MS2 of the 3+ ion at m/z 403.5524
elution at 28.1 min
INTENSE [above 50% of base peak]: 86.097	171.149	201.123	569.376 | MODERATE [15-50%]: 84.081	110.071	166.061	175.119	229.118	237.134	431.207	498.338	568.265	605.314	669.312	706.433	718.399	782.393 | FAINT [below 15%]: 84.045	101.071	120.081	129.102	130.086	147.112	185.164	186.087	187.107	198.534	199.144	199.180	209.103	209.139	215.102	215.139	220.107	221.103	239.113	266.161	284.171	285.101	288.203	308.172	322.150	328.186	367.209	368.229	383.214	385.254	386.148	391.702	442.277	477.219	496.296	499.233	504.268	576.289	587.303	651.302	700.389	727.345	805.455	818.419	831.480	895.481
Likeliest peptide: VVDLITHM[Oxidation]HK, 99%
Mods: oxidation on M8; Elemental formula: C53H89N15O15S; Calculated monoisotopic mass: 1207.6383 Da; Intensity explained: 54%; Backbone bonds with an ion: 8 of 9; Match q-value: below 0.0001; Protein: Glyceraldehyde-3-phosphate dehydrogenase (P20287); Protein's organism: Schistosoma mansoni
Ion assignments:
86.10,immonium L/I
171.15,a2
669.31,y5
605.31,y5-CH4SO
110.07,immonium H
718.40,y6-CH4SO
782.39,y6
84.08,immonium K-NH3
568.27,y4
431.21,y3
328.19,internal VDL
129.10,y1-H2O
284.17,y2
504.27,y4-CH4SO
199.14,b2
651.30,y5-H2O
147.11,y1
367.21,y3-CH4SO
130.09,y1-NH3
266.16,y2-H2O
386.15,internal THM[Oxidation]
895.48,y7
831.48,y7-CH4SO
499.23,internal ITHM[Oxidation]
391.70,y6^2+
Further peaks fit a co-eluting peptide: VHAIPLR (2+, m/z 403.25): y1 175.12, b2 237.13, y2 288.20, b3 308.17, y3 385.25, y4 498.34, y5 569.38, y6 706.43

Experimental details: The sample was prepared from Schistosoma mansoni. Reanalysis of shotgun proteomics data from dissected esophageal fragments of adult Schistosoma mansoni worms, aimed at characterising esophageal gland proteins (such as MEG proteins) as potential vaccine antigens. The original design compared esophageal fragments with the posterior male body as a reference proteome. Conditions of this sample: material: esophageal fragment of adult worm; time: adult, 45 days after mouse infection. Digest: trypsin. The instrument was Q Exactive HF.